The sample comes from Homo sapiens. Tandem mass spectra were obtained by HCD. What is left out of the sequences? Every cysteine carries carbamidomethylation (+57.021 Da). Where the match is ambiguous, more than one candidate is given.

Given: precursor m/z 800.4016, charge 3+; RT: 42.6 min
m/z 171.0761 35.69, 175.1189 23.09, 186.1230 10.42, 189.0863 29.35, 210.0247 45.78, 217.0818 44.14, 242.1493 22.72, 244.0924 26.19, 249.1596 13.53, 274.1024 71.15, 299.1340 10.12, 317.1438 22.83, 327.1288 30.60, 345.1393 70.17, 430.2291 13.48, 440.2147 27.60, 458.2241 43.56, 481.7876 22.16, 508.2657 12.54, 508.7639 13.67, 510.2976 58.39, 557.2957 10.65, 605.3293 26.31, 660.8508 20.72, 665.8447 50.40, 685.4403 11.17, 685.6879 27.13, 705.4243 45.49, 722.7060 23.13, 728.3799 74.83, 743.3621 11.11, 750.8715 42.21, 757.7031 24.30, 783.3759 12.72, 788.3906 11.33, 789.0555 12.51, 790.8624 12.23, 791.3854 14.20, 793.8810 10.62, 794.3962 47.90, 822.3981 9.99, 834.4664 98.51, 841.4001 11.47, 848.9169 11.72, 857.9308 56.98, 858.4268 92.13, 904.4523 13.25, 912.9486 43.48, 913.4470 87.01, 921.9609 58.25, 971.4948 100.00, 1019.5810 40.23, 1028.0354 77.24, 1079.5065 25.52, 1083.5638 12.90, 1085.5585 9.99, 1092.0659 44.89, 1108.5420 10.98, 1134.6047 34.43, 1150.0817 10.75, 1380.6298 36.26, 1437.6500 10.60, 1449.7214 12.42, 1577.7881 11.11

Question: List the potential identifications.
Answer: {"TDGALVQHQEWDGKESTITRK": "confident"}

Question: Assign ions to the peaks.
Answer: 971.4948: y16(2+) | 834.4664: y7 | 858.4268: y14(2+)+i | 913.4470: y15-NH3(2+) | 1028.0354: y17(2+) | 728.3799: y19(3+) | 274.1024: b3 | 345.1393: b4 | 510.2976: y9(2+) | 921.9609: y15(2+) | 857.9308: y14(2+) | 794.3962: precursor-H2O(3+) | 705.4243: y6 | 1092.0659: y19(2+) | 217.0818: b2 | 458.2241: b5 | 912.9486: y15-H2O(2+) | 1019.5810: y9 | 1380.6298: b12 | 1134.6047: y10 | 327.1288: b4-H2O | 189.0863: a2 | 440.2147: b5-H2O | 244.0924: DGA internal | 1079.5065: b10 | 317.1438: a4 | 242.1493: GAL internal | 481.7876: y8(2+) | 660.8508: y11(2+) | 430.2291: a5 | 1083.5638: y19-NH3(2+) | 783.3759: b14(2+) | 1449.7214: y12 | 848.9169: y14-H2O(2+) | 1577.7881: y13 | 557.2957: b6 | 1437.6500: b13 | 186.1230: GK internal | 822.3981: b8